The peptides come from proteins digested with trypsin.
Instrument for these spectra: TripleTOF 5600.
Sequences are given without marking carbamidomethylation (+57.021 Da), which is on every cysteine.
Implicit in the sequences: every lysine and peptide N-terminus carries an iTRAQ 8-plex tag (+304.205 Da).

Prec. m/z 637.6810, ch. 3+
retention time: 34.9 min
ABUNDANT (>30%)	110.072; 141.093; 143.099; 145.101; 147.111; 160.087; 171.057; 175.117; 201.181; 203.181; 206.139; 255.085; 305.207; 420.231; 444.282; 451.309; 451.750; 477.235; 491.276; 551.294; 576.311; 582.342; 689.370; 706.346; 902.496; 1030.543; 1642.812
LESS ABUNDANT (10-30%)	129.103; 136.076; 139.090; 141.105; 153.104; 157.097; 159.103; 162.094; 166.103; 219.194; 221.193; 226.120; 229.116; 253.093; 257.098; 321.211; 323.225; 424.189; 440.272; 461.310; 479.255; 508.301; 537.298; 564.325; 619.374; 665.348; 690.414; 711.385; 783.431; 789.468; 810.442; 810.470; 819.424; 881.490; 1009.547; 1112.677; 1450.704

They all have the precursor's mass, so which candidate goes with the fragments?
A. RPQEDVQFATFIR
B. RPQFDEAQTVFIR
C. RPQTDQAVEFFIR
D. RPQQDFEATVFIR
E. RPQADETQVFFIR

Answer: C, RPQTDQAVEFFIR.

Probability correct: 0.99
Marked peaks: y1 at 175.117 | b5²⁺ at 451.750 | b1 at 461.310 | b7²⁺ at 551.294 | y4-H2O at 564.325 | y4 at 582.342 | b9²⁺ at 665.348 | y5 at 711.385 | y6 at 810.442 | y7 at 881.490 | b5 at 902.496 | y8 at 1009.547 | b6 at 1030.543 | y12 at 1450.704